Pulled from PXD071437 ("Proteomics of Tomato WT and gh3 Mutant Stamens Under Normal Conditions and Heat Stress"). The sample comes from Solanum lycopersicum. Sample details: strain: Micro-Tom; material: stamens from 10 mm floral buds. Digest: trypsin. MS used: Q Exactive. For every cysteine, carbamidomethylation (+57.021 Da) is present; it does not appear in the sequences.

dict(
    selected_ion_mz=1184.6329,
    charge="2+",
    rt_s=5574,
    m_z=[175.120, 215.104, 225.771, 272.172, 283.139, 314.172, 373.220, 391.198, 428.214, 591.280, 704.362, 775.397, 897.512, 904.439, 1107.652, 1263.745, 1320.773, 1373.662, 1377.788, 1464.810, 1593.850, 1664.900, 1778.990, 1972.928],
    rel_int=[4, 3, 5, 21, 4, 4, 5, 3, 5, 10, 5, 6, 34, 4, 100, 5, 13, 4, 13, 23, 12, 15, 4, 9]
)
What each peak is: y(1) at 175.120, b(2) at 215.104, y(2) at 272.172, b(3) at 314.172, y(3) at 373.220, internal-NYL at 391.198, b(4) at 428.214, b(5) at 591.280, b(6) at 704.362, b(7) at 775.397, y(9) at 897.512, b(8) at 904.439, y(11) at 1107.652, y(13) at 1263.745, y(14) at 1320.773, y(15) at 1377.788, y(16) at 1464.810, y(17) at 1593.850, y(18) at 1664.900
Peptide call: DVVNYLAESGGGVPLPSGGILTPR
How sure: 99%
Other candidates: none
Calculated monoisotopic mass: 2367.2434 Da
Error: +3.3 ppm
Matched intensity: 92%
Protein match: AB hydrolase-1 domain-containing protein (LOC101249860, A0A3Q7EM33)
Precursor neutral mass: 2367.251 Da